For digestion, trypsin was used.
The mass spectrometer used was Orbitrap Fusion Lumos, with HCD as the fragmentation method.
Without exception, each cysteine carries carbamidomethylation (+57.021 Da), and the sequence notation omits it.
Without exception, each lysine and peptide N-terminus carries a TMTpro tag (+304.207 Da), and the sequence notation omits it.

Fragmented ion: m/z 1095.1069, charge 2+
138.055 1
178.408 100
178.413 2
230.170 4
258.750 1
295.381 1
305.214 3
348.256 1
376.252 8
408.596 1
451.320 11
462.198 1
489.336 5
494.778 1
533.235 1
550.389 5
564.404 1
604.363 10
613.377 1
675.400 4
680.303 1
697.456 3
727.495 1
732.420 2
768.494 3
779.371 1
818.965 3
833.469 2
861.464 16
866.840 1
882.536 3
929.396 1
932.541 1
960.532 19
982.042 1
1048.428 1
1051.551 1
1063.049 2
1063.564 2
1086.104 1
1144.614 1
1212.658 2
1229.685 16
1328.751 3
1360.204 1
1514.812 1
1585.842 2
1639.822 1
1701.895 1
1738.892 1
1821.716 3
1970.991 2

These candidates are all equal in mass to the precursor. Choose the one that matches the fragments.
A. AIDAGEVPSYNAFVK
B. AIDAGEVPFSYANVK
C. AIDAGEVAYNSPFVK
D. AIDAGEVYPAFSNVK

Option: A; peptide: AIDAGEVPSYNAFVK.

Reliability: 99%
Ions assigned: y1 = 451.320; y2 = 550.389; y3 = 697.456; y4 = 768.494; y5 = 882.536; y8 = 1229.685; y9 = 1328.751; y11 = 1514.812; y12 = 1585.842; b1 = 376.252; b2 = 489.336; b3 = 604.363; b4 = 675.400; b5 = 732.420; b6 = 861.464; b7 = 960.532; b9 = 1144.614; b13 = 1639.822; b14 = 1738.892; y8-NH3 = 1212.658; a1 = 348.256; a6 = 833.469; a7 = 932.541; precursor-H2O(2+) = 1086.104; int PSYN = 462.198; int PSYNA = 533.235; int PSYNAF = 680.303; intact tag = 305.214